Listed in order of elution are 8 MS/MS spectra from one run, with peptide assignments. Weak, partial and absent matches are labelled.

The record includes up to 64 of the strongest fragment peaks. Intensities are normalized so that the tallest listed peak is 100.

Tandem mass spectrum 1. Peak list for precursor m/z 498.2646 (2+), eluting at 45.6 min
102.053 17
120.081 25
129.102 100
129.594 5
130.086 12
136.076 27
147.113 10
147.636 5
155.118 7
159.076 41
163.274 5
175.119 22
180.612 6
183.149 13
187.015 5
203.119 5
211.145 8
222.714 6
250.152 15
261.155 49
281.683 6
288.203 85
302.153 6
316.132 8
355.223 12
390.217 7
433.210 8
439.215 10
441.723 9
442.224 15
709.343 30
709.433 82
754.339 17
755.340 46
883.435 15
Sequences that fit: unassigned
Precursor neutral mass: 994.515 Da

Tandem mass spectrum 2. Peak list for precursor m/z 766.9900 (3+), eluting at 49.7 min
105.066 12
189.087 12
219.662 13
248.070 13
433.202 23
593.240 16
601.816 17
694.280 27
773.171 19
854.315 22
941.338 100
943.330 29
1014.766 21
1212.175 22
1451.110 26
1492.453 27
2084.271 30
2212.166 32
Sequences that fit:
- VGEQIESTSGPC[+57.0215]ISC[+57.0215]TC[+57.0215]GGDGK, low
Precursor neutral mass: 2297.948 Da
Fragment annotation: {"internal ST": 189.087, "internal SC[+57.0215]": 248.070, "y5": 433.202, "y6": 593.240, "y7": 694.280, "y8": 854.315, "y9": 941.338}

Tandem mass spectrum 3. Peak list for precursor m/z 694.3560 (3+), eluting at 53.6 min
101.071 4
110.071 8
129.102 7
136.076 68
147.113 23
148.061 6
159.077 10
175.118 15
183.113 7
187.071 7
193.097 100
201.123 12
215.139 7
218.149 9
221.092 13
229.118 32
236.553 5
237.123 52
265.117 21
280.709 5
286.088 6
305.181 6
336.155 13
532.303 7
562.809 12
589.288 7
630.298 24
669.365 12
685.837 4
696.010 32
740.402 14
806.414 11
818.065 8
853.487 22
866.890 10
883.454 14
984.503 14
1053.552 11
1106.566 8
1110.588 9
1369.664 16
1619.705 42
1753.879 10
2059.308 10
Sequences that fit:
- IDAGLSASQQNLVDNHSIAK, high
Precursor error: -4.2 ppm; Matched intensity: 21%; Protein: Spectrin alpha chain (alpha-Spec, P13395); Precursor neutral mass: 2080.046 Da
Fragment annotation: {"imm(Q)": 101.071, "imm(H)": 110.071, "y1-H2O": 129.102, "y1": 147.113, "a2": 201.123, "y2": 218.149, "b2": 229.118, "y6": 669.365, "y15(2+)": 806.414, "y8": 883.454, "y19(2+)": 984.503, "y10": 1110.588}

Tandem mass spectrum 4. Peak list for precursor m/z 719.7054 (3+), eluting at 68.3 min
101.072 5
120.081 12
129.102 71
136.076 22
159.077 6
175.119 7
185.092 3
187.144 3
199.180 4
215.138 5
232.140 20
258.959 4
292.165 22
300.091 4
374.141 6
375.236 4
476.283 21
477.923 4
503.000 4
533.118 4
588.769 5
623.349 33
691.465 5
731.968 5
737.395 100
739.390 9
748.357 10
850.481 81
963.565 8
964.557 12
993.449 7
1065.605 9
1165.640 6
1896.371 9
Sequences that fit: no reliable match
Precursor neutral mass: 2156.094 Da

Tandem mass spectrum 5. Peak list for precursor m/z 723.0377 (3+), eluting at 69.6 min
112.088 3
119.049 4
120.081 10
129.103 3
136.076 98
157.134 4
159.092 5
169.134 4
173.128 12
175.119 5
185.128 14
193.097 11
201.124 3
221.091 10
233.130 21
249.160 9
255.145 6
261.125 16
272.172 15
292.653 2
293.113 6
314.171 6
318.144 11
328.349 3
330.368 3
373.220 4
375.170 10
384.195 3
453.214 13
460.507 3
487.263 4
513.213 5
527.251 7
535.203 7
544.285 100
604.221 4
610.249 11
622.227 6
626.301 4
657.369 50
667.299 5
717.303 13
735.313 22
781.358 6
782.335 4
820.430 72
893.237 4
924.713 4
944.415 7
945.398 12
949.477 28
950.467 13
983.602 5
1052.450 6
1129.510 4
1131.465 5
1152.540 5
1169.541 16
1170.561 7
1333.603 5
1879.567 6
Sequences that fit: no reliable match
Precursor neutral mass: 2166.091 Da
Several fragments fit a peptide of similar m/z: M[+15.9949]INC[+57.0215]SLPYGYEYLGNTPR, charge 3, m/z 722.00; its peaks: y1 175.119, b2 261.125, y2 272.172, y3 373.220, b3 375.170, y4 487.263, b4 535.203, y5 544.285, y6 657.369, b6 735.313, y7 820.430, y8 949.477, b9 1052.450

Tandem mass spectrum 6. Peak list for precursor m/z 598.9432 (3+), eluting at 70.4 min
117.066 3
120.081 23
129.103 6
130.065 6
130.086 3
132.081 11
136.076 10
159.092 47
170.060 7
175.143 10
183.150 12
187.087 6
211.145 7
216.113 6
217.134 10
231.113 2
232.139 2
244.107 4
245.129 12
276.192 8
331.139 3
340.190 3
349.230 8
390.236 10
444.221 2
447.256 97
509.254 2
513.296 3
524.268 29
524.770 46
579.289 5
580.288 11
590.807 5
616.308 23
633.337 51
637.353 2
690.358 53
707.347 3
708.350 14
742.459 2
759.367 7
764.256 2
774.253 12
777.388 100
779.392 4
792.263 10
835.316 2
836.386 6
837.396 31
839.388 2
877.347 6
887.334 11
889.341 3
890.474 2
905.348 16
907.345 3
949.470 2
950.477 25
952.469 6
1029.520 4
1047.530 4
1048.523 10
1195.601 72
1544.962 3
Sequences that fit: unidentified
Precursor neutral mass: 1793.808 Da

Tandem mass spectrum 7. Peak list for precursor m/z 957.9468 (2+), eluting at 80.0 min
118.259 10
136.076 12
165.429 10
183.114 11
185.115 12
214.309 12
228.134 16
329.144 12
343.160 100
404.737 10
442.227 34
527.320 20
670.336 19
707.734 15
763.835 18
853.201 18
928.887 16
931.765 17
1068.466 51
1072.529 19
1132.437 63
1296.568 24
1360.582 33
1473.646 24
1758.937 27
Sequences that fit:
- LNDVIDIC[+57.0215]ESM[+15.9949]MVFGR, low
- LNDVIDIC[+57.0215]ESMM[+15.9949]VFGR, low
Too few site-determining ions to place the modification firmly.
Precursor neutral mass: 1913.879 Da
Fragment annotation (best match): {"b2": 228.134, "internal NDV": 329.144, "b3": 343.160, "b4": 442.227, "b6": 670.336, "y11-CH4SO": 1296.568, "y12": 1473.646}

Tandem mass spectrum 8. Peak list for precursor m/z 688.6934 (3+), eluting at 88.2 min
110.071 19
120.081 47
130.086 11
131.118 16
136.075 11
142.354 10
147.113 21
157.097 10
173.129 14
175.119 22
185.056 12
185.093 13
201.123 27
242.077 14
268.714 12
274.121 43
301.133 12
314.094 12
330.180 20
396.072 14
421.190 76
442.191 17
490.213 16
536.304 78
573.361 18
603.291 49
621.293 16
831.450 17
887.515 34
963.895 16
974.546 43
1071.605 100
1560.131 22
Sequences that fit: unassigned
Precursor neutral mass: 2063.058 Da

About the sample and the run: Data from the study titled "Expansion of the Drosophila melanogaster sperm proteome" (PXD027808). Sampled organism(s): Drosophila melanogaster. Experimental condition: strain: w1118; material: sperm from seminal vesicles; time: 7 days old; medium: cornmeal medium. Protein cleavage by trypsin. The peptides were measured on Q Exactive.